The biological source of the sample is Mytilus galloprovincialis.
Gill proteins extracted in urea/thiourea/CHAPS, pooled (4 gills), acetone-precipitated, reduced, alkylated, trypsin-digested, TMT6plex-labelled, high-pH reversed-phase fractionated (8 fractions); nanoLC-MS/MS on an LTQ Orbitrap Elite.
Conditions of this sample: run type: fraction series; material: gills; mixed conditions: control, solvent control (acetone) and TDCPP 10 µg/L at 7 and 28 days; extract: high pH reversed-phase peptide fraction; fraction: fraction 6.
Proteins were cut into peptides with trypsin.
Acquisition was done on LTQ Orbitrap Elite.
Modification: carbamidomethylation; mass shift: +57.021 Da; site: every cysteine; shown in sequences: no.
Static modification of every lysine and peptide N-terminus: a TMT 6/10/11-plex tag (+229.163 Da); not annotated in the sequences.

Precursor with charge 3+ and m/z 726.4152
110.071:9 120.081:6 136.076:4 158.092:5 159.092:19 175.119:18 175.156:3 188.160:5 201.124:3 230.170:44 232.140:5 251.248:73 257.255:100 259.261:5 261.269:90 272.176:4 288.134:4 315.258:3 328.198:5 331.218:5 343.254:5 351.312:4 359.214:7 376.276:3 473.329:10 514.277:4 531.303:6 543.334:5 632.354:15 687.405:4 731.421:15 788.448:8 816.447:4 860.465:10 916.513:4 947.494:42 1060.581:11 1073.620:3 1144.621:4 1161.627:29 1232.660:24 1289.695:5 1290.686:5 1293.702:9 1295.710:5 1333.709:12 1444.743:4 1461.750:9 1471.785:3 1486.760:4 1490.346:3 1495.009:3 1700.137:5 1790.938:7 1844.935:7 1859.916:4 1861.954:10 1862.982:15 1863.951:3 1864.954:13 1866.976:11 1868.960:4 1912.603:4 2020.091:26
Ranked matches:
* EKQTATLSEVTWLGR: high, 99%
Modifications: only the fixed ones | Calculated monoisotopic mass: 2176.2258 Da | Error: -0.9 ppm | Matched intensity: 35% | Bond coverage: 12 of 14 | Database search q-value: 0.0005 | From protein: Signal recognition particle subunit SRP68 (MGAL_10B033792, A0A8B6H4W1) | Position in protein: 262-276 | Species: Mytilus galloprovincialis | Measured neutral mass: 2176.224 Da
Peak assignments: 158.092 y1-NH3, 159.092 Imm-W, 175.119 y1, 230.170 whole tag, 232.140 y2, 328.198 y3-NH3, 331.218 a1, 359.214 b1, 514.277 y4-NH3, 531.303 y4, 632.354 y5, 731.421 y6, 860.465 y7, 947.494 y8, 1060.581 y9, 1161.627 y10, 1232.660 y11, 1333.709 y12, 1444.743 y13-NH3